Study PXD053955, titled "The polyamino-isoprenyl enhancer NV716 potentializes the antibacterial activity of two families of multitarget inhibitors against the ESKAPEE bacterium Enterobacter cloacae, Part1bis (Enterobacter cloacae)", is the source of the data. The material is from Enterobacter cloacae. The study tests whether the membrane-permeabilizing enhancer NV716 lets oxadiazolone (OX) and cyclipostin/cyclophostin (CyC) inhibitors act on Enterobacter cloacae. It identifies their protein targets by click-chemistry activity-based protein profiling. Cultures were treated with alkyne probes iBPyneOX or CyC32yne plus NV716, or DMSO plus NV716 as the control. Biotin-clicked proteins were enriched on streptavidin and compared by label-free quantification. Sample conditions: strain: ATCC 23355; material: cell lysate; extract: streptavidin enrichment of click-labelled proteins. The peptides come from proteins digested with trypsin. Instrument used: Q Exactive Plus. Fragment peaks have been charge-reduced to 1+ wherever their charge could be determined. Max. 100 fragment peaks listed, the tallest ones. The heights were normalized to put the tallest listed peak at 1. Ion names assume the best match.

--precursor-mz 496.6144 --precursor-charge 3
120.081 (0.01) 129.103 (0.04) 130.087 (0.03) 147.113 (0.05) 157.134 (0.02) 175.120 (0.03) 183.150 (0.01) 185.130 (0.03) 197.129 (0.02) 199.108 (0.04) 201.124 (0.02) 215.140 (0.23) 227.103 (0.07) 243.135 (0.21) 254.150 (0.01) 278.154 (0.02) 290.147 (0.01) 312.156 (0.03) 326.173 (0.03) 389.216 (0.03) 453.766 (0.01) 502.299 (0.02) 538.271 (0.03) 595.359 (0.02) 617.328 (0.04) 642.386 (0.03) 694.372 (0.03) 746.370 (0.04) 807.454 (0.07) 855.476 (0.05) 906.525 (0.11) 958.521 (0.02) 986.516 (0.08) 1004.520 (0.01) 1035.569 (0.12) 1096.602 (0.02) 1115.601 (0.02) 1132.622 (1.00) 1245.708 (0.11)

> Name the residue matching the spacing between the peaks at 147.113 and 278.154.
The spacing comes out at 131.041. That corresponds to methionine (M), residue mass 131.040.

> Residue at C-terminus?
Lysine [K].

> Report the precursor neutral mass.
(m/z − 1.00728) × 3 = 1486.821 Da.

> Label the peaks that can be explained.
147.113 = y1, 278.154 = y2, 538.271 = y4, 694.372 = y5, 807.454 = y6, 906.525 = y7, 453.766 = y7++, 1035.569 = y8, 1132.622 = y9, 1245.708 = y10, 243.135 = b2, 129.103 = y1-H2O, 130.087 = y1-NH3, 1115.601 = y9-NH3, 215.140 = a2, 199.108 = PE-CO internal, 227.103 = PE internal, 326.173 = PEV internal, 595.359 = PEVLR internal

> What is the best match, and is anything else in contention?
IEIPEVLRPYMK (0.99)

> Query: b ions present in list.
b2.

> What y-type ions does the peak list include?
y1, y2, y4, y5, y6, y7, y8, y9 and y10.

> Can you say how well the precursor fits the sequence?
We calculate m/z 496.6145, so the error is -0.3 ppm.